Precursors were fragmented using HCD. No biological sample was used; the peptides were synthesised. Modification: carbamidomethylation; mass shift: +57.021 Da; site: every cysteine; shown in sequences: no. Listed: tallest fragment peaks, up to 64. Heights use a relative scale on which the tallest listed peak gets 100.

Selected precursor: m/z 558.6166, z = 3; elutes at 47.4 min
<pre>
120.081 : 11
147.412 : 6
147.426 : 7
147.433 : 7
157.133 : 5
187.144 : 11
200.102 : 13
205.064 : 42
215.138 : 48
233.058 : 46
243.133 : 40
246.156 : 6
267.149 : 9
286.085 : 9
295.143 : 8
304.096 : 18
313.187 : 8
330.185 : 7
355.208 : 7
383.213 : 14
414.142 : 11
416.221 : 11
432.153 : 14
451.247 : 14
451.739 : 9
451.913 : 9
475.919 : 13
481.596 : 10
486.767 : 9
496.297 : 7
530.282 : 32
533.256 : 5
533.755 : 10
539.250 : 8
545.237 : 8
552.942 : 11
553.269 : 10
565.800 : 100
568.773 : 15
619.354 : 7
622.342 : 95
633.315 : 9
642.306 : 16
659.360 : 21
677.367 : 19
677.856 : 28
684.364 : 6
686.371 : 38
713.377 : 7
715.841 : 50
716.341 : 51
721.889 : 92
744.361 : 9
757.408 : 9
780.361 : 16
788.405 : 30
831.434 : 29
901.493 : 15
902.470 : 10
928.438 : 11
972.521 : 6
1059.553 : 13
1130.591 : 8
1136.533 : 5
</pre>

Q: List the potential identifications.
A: {"CAAQLASALEYIHAR": "99%"}

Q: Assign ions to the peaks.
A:
| m/z | ion |
|---|---|
| 200.102 | int. AQ |
| 215.138 | int. LE-CO |
| 243.133 | int. LE |
| 246.156 | y2 |
| 313.187 | int. AQL |
| 330.185 | y5²⁺ |
| 383.213 | y3 |
| 414.142 | b4-NH3 |
| 451.247 | y7²⁺ |
| 481.596 | y13³⁺ |
| 486.767 | y8²⁺ |
| 496.297 | y4 |
| 530.282 | y9²⁺ |
| 552.942 | parent-NH3³⁺ |
| 565.800 | y10²⁺ |
| 622.342 | y11²⁺ |
| 659.360 | y5 |
| 677.367 | y12-H2O²⁺ |
| 677.856 | y12-NH3²⁺ |
| 686.371 | y12²⁺ |
| 713.377 | y13-NH3²⁺ |
| 721.889 | y13²⁺ |
| 757.408 | y14²⁺ |
| 788.405 | y6 |
| 901.493 | y7 |
| 972.521 | y8 |
| 1059.553 | y9 |
| 1130.591 | y10 |